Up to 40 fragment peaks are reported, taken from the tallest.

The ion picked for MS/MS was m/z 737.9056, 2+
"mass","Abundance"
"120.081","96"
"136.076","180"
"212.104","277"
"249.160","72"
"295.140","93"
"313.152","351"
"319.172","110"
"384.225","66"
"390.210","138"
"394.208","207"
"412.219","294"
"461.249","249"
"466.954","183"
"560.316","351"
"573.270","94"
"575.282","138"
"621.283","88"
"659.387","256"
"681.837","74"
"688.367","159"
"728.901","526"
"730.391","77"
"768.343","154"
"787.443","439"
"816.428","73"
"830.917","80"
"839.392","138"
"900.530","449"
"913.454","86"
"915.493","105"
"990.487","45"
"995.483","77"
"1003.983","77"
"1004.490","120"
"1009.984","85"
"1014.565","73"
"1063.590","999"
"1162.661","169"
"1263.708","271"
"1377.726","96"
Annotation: 319.17: y3, 390.21: y4, 461.25: y5, 560.32: y6, 659.39: y7, 787.44: y8, 900.53: y9, 1063.59: y10, 1162.66: y11, 1263.71: y12, 212.10: b2, 313.15: b3, 412.22: b4, 575.28: b5, 688.37: b6, 816.43: b7, 915.49: b8, 1014.57: b9, 295.14: b3-H2O, 394.21: b4-H2O, 384.23: a4, 728.90: precursor-H2O^2+, 136.08: immonium Y
Best match: PNTVYLQVVAAGSR
Conf.: firm, 99%
Formula: C65H107N19O20 | Monoisotopic mass: 1473.7940 Da | Bond coverage: 10 of 13 | Protein match: Zinc phosphodiesterase ELAC protein 2 (ELAC2, Q9BQ52) | Observed mass: 1473.797 Da

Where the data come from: Biological source: Homo sapiens. Ion dissociation was performed by HCD.